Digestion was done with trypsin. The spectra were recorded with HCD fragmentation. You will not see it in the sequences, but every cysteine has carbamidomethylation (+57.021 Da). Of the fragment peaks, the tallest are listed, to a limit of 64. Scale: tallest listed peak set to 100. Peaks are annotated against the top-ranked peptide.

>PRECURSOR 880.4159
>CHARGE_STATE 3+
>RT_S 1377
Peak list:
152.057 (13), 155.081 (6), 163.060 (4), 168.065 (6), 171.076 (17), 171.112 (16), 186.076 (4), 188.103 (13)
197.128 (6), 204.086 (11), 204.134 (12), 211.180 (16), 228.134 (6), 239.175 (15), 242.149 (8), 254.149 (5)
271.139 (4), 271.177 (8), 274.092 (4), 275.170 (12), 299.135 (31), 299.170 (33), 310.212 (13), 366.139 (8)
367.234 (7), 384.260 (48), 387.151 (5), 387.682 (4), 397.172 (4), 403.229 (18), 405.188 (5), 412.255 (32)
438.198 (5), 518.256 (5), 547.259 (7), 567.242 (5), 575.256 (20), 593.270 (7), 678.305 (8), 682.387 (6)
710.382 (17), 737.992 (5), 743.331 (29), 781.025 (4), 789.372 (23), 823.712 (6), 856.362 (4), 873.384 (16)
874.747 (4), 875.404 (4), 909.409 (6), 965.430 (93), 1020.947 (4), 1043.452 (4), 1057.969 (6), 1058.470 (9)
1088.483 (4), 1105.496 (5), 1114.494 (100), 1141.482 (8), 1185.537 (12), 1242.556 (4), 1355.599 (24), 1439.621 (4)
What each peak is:
204.134: y2 +GK
275.170: y3 +A
403.229: y5 +GA
518.256: y6 +D
789.372: y9 +P[Oxidation]GT
1088.483: y12 +P[Oxidation]GE
1185.537: y13 +P
593.270: y13²⁺
1242.556: y14 +G
1355.599: y15 +P[Oxidation]
678.305: y15²⁺
965.430: y21²⁺
1057.969: y23²⁺ +GQ
1114.494: y24²⁺ +P[Oxidation]
823.712: y27³⁺ +AGL
171.112: b2 +GL
242.149: b3 +A
299.170: b4 +G
412.255: b5 +L
710.382: b8 +P[Oxidation]GQ
1020.947: y22-NH3²⁺
1105.496: y24-H2O²⁺
271.177: a4
384.260: a5
682.387: a8
874.747: prec-NH3³⁺
155.081: int GP
171.076: int P[Oxidation]G
299.135: int P[Oxidation]GQ
387.151: int P[Oxidation]GTD
397.172: int PP[Oxidation]GE
405.188: int PP[Oxidation]GH
438.198: int P[Oxidation]GPP[Oxidation]G
567.242: int P[Oxidation]GPP[Oxidation]GE
575.256: int P[Oxidation]GPP[Oxidation]GH
1058.470: y23²⁺ iso1
Best match: GLAGLP[Oxidation]GQP[Oxidation]GPP[Oxidation]GHP[Oxidation]GPP[Oxidation]GEP[Oxidation]GTDGAAGK
Match probability: 65%
Runners-up: anything else, 35%